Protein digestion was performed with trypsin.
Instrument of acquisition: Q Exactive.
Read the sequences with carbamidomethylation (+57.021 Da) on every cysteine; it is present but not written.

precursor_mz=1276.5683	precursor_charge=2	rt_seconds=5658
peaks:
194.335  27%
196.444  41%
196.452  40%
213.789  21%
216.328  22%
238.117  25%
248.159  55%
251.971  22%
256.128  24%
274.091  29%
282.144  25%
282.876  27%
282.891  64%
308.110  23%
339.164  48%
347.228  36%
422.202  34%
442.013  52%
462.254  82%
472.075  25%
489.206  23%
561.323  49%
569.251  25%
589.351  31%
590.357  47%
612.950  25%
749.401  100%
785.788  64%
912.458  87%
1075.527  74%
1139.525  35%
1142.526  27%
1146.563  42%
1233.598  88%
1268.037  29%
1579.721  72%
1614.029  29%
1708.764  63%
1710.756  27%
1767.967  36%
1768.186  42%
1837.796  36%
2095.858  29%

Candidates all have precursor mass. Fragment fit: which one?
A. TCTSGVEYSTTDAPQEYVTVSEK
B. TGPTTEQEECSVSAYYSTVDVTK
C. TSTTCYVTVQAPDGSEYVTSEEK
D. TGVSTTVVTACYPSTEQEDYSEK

B, TGPTTEQEECSVSAYYSTVDVTK.

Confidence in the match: 99%
What each peak is:
y7: 749.40
y11: 1233.60
y8: 912.46
y4: 462.25
y9: 1075.53
y14: 1579.72
y15: 1708.76
y2: 248.16
y5: 561.32
b4-H2O: 339.16
y10: 1146.56
y3: 347.23
y16: 1837.80
b3-H2O: 238.12
b6-H2O: 569.25
b3: 256.13